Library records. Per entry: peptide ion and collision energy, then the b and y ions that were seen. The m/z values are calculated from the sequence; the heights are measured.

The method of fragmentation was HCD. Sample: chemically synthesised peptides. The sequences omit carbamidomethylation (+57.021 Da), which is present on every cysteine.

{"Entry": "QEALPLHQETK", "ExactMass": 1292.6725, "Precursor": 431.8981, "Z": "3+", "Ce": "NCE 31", "mz_values": [147.1128, 248.1605, 253.1345, 258.1085, 321.6639, 329.1456, 377.2031, 378.2060, 426.7323, 442.2296, 483.2744, 505.2617, 518.7929, 642.3206, 652.3665, 755.4046, 789.4254, 852.4574], "intensity_values": [76, 29, 9, 14, 20, 5, 6, 8, 100, 5, 20, 28, 4, 38, 1, 6, 2, 15], "ion": ["y1", "y2", "y4 2+", "b2", "y5 2+", "b3", "y3", "y6 2+", "y7 2+", "b4", "y8 2+", "y4", "y9 2+", "y5", "b6", "y6", "b7", "y7"]}

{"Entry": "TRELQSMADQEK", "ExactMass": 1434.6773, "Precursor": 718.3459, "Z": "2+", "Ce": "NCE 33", "mz_values": [147.1128, 276.1554, 404.2140, 459.2291, 590.2780, 628.3413, 715.3734, 917.4509, 1032.4779, 1049.4932, 1160.5365, 1289.5791], "intensity_values": [84, 16, 20, 12, 11, 35, 14, 23, 100, 23, 36, 42], "ion": ["y1", "y2", "y3", "b8 2+", "y5", "b5", "b6", "b8", "b9", "y9", "b10", "b11"]}

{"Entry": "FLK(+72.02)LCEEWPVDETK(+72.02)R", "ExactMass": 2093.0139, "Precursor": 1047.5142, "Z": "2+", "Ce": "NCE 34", "mz_values": [175.1190, 261.1598, 461.2758, 476.2827, 605.3253, 720.3522, 916.4734, 1102.5527, 1231.5953, 1360.6379], "intensity_values": [53, 11, 68, 8, 34, 13, 100, 39, 24, 20], "ion": ["y1", "b2", "b3", "y3", "y4", "y5", "y7", "y8", "y9", "y10"]}

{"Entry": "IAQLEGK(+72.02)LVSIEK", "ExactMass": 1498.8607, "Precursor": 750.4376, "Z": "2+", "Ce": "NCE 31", "mz_values": [147.1128, 185.1284, 276.1554, 313.1870, 389.2395, 426.2711, 473.2844, 476.2715, 555.3137, 575.3399, 594.3477, 612.3351, 688.4240, 812.4512, 888.5400, 925.5353, 945.5615, 1074.6041, 1187.6882], "intensity_values": [100, 39, 64, 54, 9, 26, 17, 50, 1, 25, 13, 8, 30, 10, 8, 1, 49, 33, 44], "ion": ["y1", "b2", "y2", "b3", "y3", "b4", "y8 2+", "y4", "b5", "y5", "y10 2+", "b6", "y6", "b7", "y7", "b8", "y8", "y9", "y10"]}

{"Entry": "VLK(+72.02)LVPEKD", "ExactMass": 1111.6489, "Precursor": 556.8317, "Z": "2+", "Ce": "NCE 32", "mz_values": [134.0448, 213.1598, 262.1397, 391.1823, 413.2758, 450.7555, 488.2351, 507.2975, 526.3599, 587.3035, 625.4283, 700.3876, 722.4811, 851.5237, 900.5037, 1013.5877], "intensity_values": [1, 17, 30, 6, 54, 5, 100, 6, 16, 24, 3, 19, 1, 1, 29, 4], "ion": ["y1", "b2", "y2", "y3", "b3", "y7 2+", "y4", "y8 2+", "b4", "y5", "b5", "y6", "b6", "b7", "y7", "y8"]}

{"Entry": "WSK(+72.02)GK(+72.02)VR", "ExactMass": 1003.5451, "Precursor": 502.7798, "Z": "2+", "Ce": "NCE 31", "mz_values": [175.1190, 266.1661, 274.1186, 274.1874, 366.1898, 366.2242, 409.7402, 474.2347, 474.3035, 531.2562, 531.3250, 731.3723, 731.4410, 818.4730], "intensity_values": [23, 1, 11, 18, 1, 12, 6, 4, 10, 3, 99, 1, 77, 100], "ion": ["y1", "y4 2+", "b2", "y2", "b5 2+", "y5 2+", "y6 2+", "b3", "y3", "b4", "y4", "b5", "y5", "y6"]}